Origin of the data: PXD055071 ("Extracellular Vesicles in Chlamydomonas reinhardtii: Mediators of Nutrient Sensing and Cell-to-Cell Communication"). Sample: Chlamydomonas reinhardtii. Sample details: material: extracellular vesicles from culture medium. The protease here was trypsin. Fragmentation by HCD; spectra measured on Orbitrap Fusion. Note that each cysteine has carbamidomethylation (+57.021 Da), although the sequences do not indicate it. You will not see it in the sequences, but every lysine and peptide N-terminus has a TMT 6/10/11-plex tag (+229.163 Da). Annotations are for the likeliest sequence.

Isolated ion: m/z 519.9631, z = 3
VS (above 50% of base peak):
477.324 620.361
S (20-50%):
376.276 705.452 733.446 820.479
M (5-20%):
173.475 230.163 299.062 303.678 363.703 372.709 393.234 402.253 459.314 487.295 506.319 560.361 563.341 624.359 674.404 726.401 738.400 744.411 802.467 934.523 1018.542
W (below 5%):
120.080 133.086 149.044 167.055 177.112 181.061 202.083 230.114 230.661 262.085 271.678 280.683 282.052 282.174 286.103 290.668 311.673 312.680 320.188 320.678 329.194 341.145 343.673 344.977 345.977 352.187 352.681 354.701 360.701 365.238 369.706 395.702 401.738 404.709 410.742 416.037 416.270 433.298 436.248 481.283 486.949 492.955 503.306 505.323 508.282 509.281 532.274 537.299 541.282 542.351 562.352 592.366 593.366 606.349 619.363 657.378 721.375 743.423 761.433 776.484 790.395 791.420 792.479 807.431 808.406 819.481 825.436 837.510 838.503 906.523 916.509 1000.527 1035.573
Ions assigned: 202.083 internal SN | 230.163 y2-H2O++ | 262.085 internal NM(+15.99) | 280.683 y3-CH4SO++ | 303.678 y3-H2O++ | 312.680 y3++ | 360.701 y4-H2O++ | 365.238 a1 | 369.706 y4++ | 376.276 y1 | 393.234 b1 | 404.709 y5-NH3++ | 459.314 y2-H2O | 477.324 y2 | 506.319 b2 | 560.361 y3-CH4SO | 563.341 b3 | 592.366 a4 | 606.349 y3-H2O | 620.361 b4 | 624.359 y3 | 674.404 y4-CH4SO | 705.452 a5 | 721.375 y4-NH3 | 733.446 b5 | 738.400 y4 | 761.433 y5-CH4SO | 792.479 a6 | 802.467 b6-H2O | 807.431 y5-H2O | 808.406 y5-NH3 | 820.479 b6 | 825.436 y5 | 906.523 a7 | 916.509 b7-H2O | 934.523 b7
Proposed peptides: {"YLGGISNM(+15.99)TK": "firm"}
Mods: oxidation on M8; Formula: C63[13C]8H118N14[15N]2O20S; Calculated monoisotopic mass: 1556.8638 Da; Precursor mass error: +2.3 ppm; Intensity explained: 70%; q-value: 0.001; Measured neutral mass: 1556.867 Da; Order not fixed by the main ion series: none